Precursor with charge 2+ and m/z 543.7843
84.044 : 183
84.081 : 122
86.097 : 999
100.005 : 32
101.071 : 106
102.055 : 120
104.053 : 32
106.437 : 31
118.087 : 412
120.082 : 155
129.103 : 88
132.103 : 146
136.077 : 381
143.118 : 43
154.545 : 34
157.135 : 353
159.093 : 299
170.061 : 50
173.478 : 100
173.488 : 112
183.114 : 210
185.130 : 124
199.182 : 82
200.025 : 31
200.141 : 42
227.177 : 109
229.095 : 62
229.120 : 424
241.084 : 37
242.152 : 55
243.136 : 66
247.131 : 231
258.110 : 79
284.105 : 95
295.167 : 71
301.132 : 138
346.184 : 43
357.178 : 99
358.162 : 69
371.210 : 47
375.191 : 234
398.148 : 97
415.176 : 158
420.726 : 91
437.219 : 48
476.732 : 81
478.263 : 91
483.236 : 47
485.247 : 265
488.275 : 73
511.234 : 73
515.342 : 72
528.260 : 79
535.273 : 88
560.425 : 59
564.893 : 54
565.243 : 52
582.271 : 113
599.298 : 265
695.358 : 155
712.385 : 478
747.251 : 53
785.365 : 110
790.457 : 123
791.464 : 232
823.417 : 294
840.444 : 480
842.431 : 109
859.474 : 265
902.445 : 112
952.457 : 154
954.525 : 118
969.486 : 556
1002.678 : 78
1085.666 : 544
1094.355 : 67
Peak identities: {"118.087": "y_1", "247.131": "y_2", "375.191": "y_3", "488.275": "y_4", "902.445": "y_7", "185.130": "b_2", "371.210": "b_3", "599.298": "b_5", "712.385": "b_6", "840.444": "b_7", "969.486": "b_8", "229.120": "y_2-H2O", "357.178": "y_3-H2O", "358.162": "y_3-NH3", "582.271": "b_5-NH3", "695.358": "b_6-NH3", "823.417": "b_7-NH3", "952.457": "b_8-NH3", "157.135": "a_2", "535.273": "parent-NH3^2+", "229.095": "int. NN", "242.152": "int. IQ", "258.110": "int. QE", "301.132": "int. WN", "415.176": "int. WNN", "528.260": "int. IWNN", "84.044": "imm. E-H2O", "86.097": "imm. L/I", "101.071": "imm. Q", "102.055": "imm. E", "159.093": "imm. W"}
Rank 1: AIWNNIQEV, probability 99%
PTMs: none
Chemical formula: C49H75N13O15
Theoretical neutral mass: 1085.5506 Da
Precursor error: +3.2 ppm
Explained intensity: 59%
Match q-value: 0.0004
Taxon: Homo sapiens
Order not shown by the fragments: A1-I2

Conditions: The sample material stems from Homo sapiens. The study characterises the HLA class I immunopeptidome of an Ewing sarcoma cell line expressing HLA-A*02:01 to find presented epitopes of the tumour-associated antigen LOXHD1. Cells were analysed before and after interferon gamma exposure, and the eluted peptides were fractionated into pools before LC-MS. Experimental condition: run type: fraction series; strain: SK-N-MC expressing HLA-A*02:01; material: cells; health: Ewing sarcoma; treatment: untreated; extract: HLA class I peptides (bb7.2 immunoprecipitation); fraction: 5. Enzyme: none (no digestion step). Measured on Orbitrap Fusion.